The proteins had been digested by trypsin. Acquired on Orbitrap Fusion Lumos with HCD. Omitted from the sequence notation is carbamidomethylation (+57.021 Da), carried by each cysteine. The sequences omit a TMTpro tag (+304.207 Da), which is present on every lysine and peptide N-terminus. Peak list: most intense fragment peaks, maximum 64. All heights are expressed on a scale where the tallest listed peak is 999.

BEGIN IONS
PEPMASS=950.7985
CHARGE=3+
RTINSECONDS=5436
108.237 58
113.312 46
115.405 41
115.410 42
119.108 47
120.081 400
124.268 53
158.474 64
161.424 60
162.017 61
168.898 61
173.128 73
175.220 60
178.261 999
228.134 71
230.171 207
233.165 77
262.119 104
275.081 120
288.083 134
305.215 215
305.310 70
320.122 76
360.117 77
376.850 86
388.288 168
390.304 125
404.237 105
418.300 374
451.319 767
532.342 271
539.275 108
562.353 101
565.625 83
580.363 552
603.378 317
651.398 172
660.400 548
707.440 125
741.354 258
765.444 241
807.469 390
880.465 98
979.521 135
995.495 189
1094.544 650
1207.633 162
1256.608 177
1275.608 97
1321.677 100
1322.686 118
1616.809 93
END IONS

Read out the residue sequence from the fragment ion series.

Converting the precursor at m/z 950.7985 (3+) to neutral mass gives 2849.374 Da.

Stepping through the y ions from the C-terminus, beginning from water plus a proton (19.018):
y1 451.319: +432.301 = K(+304.21)
y2 580.363: +129.044 = E
y3 651.398: +71.035 = A
y4 765.444: +114.046 = N
y5 880.465: +115.021 = D
y6 995.495: +115.030 = D
y8 1256.608: +261.113 = perhaps F + N (order unknown)
Step from the final y ion to the whole peptide (MH+): 1593.77 = an open gap

b ladder, starting at 1.007 for a proton, read from the N-terminus:
b1 418.300: +417.293 = L/I with the terminal +304.21
b2 532.342: +114.042 = N
b3 603.378: +71.036 = A
b4 660.400: +57.022 = G
b5 807.469: +147.069 = F
b7 979.521: +172.052 = perhaps D + G (order unknown)
b8 1094.544: +115.023 = D
b9 1207.633: +113.089 = L/I
b10 1321.677: +114.044 = N

b 1321.677 plus y 1256.608 differs from the neutral mass plus two protons by 273.10 = perhaps C(+57.02) + L/I, or S + W (order unknown)

These singly charged ions give only part of the sequence: LNAGF{172.052}DLN{273.10}{261.113}DDNAEK. Mass does not tell L from I, so L stands for either.

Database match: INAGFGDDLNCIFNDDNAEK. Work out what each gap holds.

172.052 Da is GD, whose residues add up to 172.048.
273.10 Da is C[Carbamidomethyl]I, whose residues add up to 273.115.
261.113 Da is FN, whose residues add up to 261.111.
Peptide mass: 2849.379 Da (calculated).

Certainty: 0.99
Explained peaks: 451.32: y1; 580.36: y2; 651.40: y3; 765.44: y4; 880.47: y5; 995.50: y6; 1256.61: y8; 418.30: b1; 532.34: b2; 603.38: b3; 660.40: b4; 807.47: b5; 979.52: b7; 1094.54: b8; 1207.63: b9; 1321.68: b10; 562.35: y2-H2O; 390.30: a1; 228.13: LN internal; 262.12: FN internal; 275.08: NC internal; 288.08: GDD internal; 320.12: FGD internal; 120.08: imm(F); 305.22: tag ion; 1322.69: b10 iso1